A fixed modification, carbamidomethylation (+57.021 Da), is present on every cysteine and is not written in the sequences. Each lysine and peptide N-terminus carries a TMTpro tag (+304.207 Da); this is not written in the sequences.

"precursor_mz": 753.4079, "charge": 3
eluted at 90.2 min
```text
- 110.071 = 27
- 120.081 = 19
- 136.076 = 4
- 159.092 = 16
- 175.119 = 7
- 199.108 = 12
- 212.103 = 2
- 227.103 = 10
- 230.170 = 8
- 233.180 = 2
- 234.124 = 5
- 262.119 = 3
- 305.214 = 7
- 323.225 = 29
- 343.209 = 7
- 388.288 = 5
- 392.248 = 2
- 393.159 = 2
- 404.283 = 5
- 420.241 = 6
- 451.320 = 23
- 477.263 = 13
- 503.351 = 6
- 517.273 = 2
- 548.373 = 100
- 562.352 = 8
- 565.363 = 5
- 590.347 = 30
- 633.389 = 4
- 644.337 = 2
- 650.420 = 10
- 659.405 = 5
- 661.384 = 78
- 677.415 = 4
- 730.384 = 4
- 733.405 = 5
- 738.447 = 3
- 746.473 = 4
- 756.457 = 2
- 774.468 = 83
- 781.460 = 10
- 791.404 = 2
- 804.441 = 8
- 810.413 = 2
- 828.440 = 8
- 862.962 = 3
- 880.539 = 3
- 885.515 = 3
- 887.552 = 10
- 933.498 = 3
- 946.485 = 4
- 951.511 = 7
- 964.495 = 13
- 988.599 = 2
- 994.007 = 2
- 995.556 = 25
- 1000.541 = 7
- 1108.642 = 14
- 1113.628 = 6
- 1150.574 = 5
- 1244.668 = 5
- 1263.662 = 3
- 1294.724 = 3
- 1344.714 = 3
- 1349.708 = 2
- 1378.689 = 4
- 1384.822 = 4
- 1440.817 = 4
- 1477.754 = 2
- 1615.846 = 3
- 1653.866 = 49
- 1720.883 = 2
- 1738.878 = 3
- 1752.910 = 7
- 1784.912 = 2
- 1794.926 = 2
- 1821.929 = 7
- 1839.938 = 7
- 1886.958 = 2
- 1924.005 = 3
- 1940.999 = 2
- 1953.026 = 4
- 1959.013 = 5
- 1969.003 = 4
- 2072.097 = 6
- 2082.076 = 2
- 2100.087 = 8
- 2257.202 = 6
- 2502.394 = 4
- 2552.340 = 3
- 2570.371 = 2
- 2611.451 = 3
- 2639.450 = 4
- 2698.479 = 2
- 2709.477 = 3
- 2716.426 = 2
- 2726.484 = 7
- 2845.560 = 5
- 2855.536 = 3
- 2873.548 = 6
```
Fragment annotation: y1+ +R = 175.119, y5+ = 517.273, y7+ +NV = 730.384, y9+ +HP = 964.495, y10+ +W = 1150.574, y11+ +L = 1263.662, y12+ +D = 1378.689, y13+ +V = 1477.754, b1+ +V = 404.283, b2+ +V = 503.351, b3+ +F = 650.420, b4+ +M = 781.460, b6+ +VD = 995.556, b7+ +L = 1108.642, b8+ +W = 1294.724, y8-NH3+ = 810.413, y9-H2O+ = 946.485, b12-NH3++ = 862.962, b14-H2O++ = 933.498, immonium H = 110.071, immonium F = 120.081, immonium W = 159.092, whole tag = 305.214
First choice: VVFMVDLWHPNVAAAER (99%)
Chemical formula: C98[13C]7H161N25[15N]2O26S | Monoisotopic mass: 2257.2002 Da | Error: +0.7 ppm | Backbone bonds with an ion: 11 of 16 | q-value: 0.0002 | Protein match: Aspartate beta-hydroxylase domain-containing protein 2 (Asphd2, Q5HZW3) | Protein positions: 316-332 | Residues the ladder does not order: H9-P10, N11-V12, A13-E16

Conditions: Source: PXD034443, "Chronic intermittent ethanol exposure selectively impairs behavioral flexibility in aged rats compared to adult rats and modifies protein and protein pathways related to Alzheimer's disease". Derived from Rattus norvegicus. The sample was digested using trypsin. The instrument was Q Exactive HF.